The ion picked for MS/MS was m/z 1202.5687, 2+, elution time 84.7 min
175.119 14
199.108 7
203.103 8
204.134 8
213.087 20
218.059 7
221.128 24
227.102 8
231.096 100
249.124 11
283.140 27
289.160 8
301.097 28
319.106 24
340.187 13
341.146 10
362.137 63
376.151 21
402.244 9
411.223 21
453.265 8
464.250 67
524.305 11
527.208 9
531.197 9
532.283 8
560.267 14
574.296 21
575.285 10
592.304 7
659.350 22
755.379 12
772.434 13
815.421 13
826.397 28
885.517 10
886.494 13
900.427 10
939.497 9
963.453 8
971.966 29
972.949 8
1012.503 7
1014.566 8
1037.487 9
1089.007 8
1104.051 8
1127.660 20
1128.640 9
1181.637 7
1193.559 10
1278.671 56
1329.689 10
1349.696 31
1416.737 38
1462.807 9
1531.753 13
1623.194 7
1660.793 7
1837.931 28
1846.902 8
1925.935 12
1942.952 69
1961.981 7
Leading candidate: TEMVPGQEDSSDLELLQELNR with an M+1 precursor
Estimated confidence: 90%
Molecular formula: C99H163N27O40S
Organism: Homo sapiens
Order taken from the database: T1-E2, P5-Q7, S11-D12, Q17-E18
Labelled peaks:
231.096 → b2
1942.952 → y17
362.137 → b3
1416.737 → y12
971.966 → y17^2
283.140 → int PGQ
659.350 → y5
213.087 → b2-H2O
1127.660 → y9
175.119 → y1
772.434 → y6
1531.753 → y13
1925.935 → y17-NH3
1329.689 → y11
885.517 → y7
1193.559 → p-NH3^2
402.244 → y3
527.208 → int PGQED
963.453 → y17-NH3^2
1014.566 → y8
203.103 → a2
289.160 → y2
1660.793 → y14
1012.503 → y18-H2O^2

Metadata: Source organism: Homo sapiens. Conditions of this sample: clinical group: rheumatoid arthritis; material: CD8+ T cells; method: LC-MS/MS Q Exactive. Peptides were fragmented with HCD.